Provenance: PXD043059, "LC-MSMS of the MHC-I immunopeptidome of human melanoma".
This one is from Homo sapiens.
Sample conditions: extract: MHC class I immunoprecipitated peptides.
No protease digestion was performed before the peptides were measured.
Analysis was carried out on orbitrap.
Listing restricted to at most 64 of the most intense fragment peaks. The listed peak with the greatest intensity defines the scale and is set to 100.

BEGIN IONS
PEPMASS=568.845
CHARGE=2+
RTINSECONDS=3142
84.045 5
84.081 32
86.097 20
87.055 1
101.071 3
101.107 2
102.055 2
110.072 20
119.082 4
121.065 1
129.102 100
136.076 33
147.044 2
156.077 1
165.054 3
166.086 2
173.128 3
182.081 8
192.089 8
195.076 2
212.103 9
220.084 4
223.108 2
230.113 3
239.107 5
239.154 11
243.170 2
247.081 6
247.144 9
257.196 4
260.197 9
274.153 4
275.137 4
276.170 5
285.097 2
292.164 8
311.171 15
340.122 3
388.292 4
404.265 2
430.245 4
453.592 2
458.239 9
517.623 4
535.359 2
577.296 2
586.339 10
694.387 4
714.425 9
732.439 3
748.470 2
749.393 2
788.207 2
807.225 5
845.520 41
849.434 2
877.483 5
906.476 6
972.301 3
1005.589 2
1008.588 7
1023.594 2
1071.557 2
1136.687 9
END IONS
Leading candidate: KYPNVFKKI
Estimated probability: 0.99
Modifications: none | Calculated mass: 1135.6754 Da | Share of listed intensity explained: 45% | Bonds covered: 7 of 8 | Protein match: S-adenosylhomocysteine hydrolase-like protein 1 (AHCYL1, O43865) | Organism: Homo sapiens
Fragment assignments: {"imm. K-NH3": 84.08, "imm. L/I": 86.10, "imm. N": 87.06, "a1": 101.11, "imm. Y": 136.08, "y2-NH3": 243.17, "y2": 260.20, "b2-H2O": 274.15, "b2-NH3": 275.14, "b2": 292.16, "int(PNV)": 311.17, "y3": 388.29, "int(FKK)": 404.27, "b7-H2O 2+": 430.25, "int(PNVF)": 458.24, "y4": 535.36, "int(PNVFKK)": 714.43, "y6": 748.47, "b6": 749.39, "y7": 845.52, "b7": 877.48, "b8": 1005.59, "y8": 1008.59, "parent": 1136.69}